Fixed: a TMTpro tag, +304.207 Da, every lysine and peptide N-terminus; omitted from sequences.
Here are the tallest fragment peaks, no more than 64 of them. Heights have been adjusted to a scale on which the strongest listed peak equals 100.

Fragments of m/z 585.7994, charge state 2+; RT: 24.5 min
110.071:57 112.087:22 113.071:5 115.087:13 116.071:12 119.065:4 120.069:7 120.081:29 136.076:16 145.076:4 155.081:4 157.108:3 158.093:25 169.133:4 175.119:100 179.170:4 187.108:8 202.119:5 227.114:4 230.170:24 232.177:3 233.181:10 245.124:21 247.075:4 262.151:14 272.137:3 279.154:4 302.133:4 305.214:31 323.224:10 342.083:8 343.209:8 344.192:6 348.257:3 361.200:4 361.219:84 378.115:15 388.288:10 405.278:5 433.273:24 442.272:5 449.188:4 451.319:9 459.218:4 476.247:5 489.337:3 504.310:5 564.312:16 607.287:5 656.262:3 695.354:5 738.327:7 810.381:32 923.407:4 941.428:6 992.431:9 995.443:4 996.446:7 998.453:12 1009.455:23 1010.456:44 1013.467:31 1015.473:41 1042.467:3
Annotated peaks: 175.12 y1 +R, 262.15 y2 +S, 361.22 y3 +V, 476.25 y4 +D, 607.29 y5 +M, 738.33 y6 +M, 433.27 b1 +Q, 564.31 b2 +M, 695.35 b3 +M, 810.38 b4 +D, 157.11 y1-H2O, 158.09 y1-NH3, 245.12 y2-NH3, 343.21 y3-H2O, 344.19 y3-NH3, 459.22 y4-NH3, 405.28 a1, 302.13 int. DVS, 378.12 int. MMD, 112.09 imm R-NH3, 305.21 whole tag
Likeliest peptide: QMMDVSR
Confidence in the match: confident, 99%
Also possible: -
Mods: only the fixed ones | Theoretical neutral mass: 1169.5858 Da | Share of listed intensity explained: 48% | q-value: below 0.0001 | Source protein: Transport and Golgi organization protein 1 homolog (MIA3, Q5JRA6) | Observed mass: 1169.584 Da | Residues whose order the peaks leave open: none

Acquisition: Source organism: Homo sapiens. Sample conditions: strain: LNCaP; material: nuclear lysate. Cleavage enzyme: trypsin. Recorded with HCD fragmentation (instrument: Orbitrap Exploris 480).